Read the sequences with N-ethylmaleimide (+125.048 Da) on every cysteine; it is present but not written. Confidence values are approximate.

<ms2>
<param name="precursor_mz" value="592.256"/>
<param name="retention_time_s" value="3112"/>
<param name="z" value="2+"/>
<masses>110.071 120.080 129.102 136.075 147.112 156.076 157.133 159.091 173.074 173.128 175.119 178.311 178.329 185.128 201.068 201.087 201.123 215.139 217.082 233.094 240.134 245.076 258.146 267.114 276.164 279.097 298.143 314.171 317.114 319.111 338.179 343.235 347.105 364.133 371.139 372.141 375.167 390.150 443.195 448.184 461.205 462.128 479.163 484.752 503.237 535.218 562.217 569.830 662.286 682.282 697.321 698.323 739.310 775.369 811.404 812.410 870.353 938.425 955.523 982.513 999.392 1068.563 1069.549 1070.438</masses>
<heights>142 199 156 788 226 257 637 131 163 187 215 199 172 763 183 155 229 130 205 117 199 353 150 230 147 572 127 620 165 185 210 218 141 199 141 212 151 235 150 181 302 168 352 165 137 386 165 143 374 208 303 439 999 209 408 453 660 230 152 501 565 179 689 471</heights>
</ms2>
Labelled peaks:
110.071: imm. H
120.080: imm. F
136.075: imm. Y
156.076: y1
157.133: a2
185.128: b2
267.114: y2-H2O
314.171: b3
448.184: y3
535.218: y4
682.282: y5
739.310: y6
870.353: y7
999.392: y8
1070.438: y9
Call: LAEMGFSYEH
Assignment confidence: high
Modified residues: none; Elemental formula: C53H74N12O17S; Bonds covered: 8 of 9; Observed mass: 1182.497 Da; Peptide ends: one end was not made by the enzyme

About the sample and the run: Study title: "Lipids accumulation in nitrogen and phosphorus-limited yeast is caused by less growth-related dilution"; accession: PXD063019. Species listed for the study: Yarrowia lipolytica and Rhodotorula toruloides. Experimental condition: strain: IFO0880; material: cells; method: label-free data-dependent acquisition, Orbitrap Fusion Lumos. The peptides come from proteins digested with trypsin. For these spectra the fragmentation method was HCD.